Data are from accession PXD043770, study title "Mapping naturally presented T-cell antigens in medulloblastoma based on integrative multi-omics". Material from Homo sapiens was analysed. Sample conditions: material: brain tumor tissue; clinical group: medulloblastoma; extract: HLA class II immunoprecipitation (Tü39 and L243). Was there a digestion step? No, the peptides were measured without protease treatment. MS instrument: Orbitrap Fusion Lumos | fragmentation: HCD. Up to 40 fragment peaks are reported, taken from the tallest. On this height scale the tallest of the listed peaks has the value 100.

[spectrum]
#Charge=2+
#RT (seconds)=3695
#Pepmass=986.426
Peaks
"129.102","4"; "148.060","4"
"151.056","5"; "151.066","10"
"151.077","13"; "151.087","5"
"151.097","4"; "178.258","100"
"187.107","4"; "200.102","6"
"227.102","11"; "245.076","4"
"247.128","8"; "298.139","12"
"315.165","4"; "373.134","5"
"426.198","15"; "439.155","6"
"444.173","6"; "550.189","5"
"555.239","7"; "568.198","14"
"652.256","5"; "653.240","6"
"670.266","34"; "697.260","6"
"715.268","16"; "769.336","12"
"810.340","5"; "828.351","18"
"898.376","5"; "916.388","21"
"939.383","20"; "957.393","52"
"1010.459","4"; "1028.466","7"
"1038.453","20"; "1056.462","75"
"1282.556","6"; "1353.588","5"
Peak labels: y1 (148.060), y2 (247.128), y8 (916.388), b4 (439.155), b5 (568.198), b6 (715.268), b7 (828.351), b8 (957.393), b9 (1056.462), b11 (1282.556), b12 (1353.588), y8-H2O (898.376), b5-H2O (550.189), b6-H2O (697.260), b7-H2O (810.340), b8-H2O (939.383), b9-H2O (1038.453), a9 (1028.466), internal AQ (200.102), internal PE (227.102), internal ED (245.076), internal PEA (298.139), internal QED (373.134), internal PEAQ (426.198), internal AQED (444.173), internal PEAQE (555.239), internal PEAQED (670.266)
Suggested sequence: EGDHEFLEVPEAQEDVE
Confidence: 0.99
Modified residues: none
Elemental formula: C84H122N20O35
Theoretical neutral mass: 1970.8381 Da
Intensity explained: 69%
Bonds covered: 10 of 16
Organism: Homo sapiens